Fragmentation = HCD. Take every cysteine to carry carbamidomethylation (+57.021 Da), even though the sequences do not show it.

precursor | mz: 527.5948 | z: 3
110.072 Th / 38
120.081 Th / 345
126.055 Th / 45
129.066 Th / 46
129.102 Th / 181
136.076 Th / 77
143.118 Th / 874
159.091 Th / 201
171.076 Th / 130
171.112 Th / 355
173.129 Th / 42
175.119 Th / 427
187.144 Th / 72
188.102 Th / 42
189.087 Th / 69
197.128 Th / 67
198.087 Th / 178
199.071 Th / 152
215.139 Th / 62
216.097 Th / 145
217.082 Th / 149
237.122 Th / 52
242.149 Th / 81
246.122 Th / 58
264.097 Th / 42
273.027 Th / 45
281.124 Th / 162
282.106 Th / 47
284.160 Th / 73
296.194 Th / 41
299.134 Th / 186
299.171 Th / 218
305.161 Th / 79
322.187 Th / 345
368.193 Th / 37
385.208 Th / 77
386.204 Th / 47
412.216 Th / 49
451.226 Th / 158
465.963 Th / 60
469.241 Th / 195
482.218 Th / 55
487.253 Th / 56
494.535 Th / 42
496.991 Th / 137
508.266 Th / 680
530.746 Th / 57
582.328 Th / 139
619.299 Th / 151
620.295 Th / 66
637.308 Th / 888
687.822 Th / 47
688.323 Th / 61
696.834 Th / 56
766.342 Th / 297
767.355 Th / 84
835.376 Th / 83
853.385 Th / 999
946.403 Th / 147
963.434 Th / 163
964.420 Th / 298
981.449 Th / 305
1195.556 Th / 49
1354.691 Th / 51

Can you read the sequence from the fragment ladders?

Neutral mass 1579.763 Da (precursor m/z 527.5948, 3+).

y ladder from the C-terminus, baseline water + proton = 19.018:
y1 175.119: +156.101 = R
y2 322.187: +147.068 = F
y3 508.266: +186.079 = W
y4 637.308: +129.042 = E
y5 766.342: +129.034 = E
y6 853.385: +87.043 = S
y7 981.449: +128.064 = Q
Gap between the last y ion and the whole peptide (MH+): 599.32 = an unassigned stretch

Reading the b ions from the N-terminus, with a proton (1.007) as the start:
b2 171.112: +170.105 = possibly A + V, or G + L/I
b3 299.171: +128.059 = Q
b4 386.204: +87.033 = S
b5 487.253: +101.049 = T

Joining the ladders at b 487.253 and y 981.449: 113.08 = L/I

What the steps support is {170.105}QSTLQSEEWFR; they leave the rest open. Each L may be isoleucine.

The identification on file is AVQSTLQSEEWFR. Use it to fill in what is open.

Gap 170.105 -> AV (170.106)
Its calculated mass is 1579.763 Da, and the precursor gives 1579.763.

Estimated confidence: secure, 99%
Ion assignments:
- y(6)+, 853.385
- y(4)+, 637.308
- a(2)+, 143.118
- y(3)+, 508.266
- y(1)+, 175.119
- b(2)+, 171.112
- F immonium, 120.081
- y(2)+, 322.187
- y(7)+, 981.449
- y(7)-NH3+, 964.420
- y(5)+, 766.342
- b(3)+, 299.171
- W immonium, 159.091
- b(5)-H2O+, 469.241
- int QS-H2O, 198.087
- y(7)-H2O+, 963.434
- int SE-H2O, 199.071
- y(4)-H2O+, 619.299
- int SE, 217.082
- int QS, 216.097
- b(6)-H2O+, 582.328
- int ST-H2O, 171.076
- y(6)-H2O+, 835.376
- int LQ, 242.149
- y(2)-NH3+, 305.161
- int TL-CO, 187.144
- int ST, 189.087
- int TL-H2O, 197.128
- int TL, 215.139
- y(3)-NH3++, 246.122
- y(11)-H2O++, 696.834
- b(5)+, 487.253
- y(7)-H2O++, 482.218
- b(4)+, 386.204
- int QS-CO, 188.102
- b(4)-H2O+, 368.193